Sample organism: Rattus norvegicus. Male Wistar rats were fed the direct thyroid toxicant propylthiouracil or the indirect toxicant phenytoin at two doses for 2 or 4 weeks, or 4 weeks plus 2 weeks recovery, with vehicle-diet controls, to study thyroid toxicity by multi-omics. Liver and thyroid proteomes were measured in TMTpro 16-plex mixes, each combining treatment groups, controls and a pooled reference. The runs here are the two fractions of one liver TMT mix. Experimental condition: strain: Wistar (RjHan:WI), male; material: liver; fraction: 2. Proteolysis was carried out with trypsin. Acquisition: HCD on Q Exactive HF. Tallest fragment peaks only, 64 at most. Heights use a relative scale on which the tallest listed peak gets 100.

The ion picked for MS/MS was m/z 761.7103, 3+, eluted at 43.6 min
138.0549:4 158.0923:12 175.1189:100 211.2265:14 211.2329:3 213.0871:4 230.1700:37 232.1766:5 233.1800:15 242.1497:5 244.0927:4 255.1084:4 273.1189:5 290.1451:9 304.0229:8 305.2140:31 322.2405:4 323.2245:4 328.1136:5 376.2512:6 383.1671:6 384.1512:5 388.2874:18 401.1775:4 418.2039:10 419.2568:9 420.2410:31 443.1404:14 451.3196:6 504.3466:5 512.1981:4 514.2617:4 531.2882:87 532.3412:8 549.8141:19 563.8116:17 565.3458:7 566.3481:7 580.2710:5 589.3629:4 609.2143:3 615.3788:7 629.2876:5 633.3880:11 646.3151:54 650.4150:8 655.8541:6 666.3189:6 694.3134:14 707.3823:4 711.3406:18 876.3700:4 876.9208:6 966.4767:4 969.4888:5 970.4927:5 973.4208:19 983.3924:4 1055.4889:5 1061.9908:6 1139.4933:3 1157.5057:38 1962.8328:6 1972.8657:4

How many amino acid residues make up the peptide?
Residues: 14.

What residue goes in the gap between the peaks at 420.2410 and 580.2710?
A gap of 160.0300 fits cysteine (C) with carbamidomethylation, residue mass 160.0306.

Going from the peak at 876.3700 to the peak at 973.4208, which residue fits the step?
A difference of 97.0508 is observed; it matches proline (P), residue mass 97.0528.

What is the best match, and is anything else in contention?
(tmtpro)-DC(cam)NK(tmtpro)PSPDDDIQDR, high, 99%

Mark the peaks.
{"y1-NH3": 158.09, "y1": 175.12, "int. PD": 213.09, "int. IQ": 242.15, "int. QD": 244.09, "y2-NH3": 273.12, "y2": 290.15, "cleaved tag": 305.21, "int. PDD": 328.11, "y3-NH3": 401.18, "y3": 418.20, "b1": 420.24, "int. PDDD": 443.14, "int. PSPDD": 512.20, "y4-NH3": 514.26, "y4": 531.29, "b4++": 563.81, "b2": 580.27, "y5-NH3": 629.29, "y5": 646.32, "b6++": 655.85, "a3": 666.32, "b3": 694.31, "int. C(cam)NK(tmtpro)": 707.38, "y7": 876.37, "b10++": 876.92, "y8": 973.42, "y10-H2O": 1139.49, "y10": 1157.51}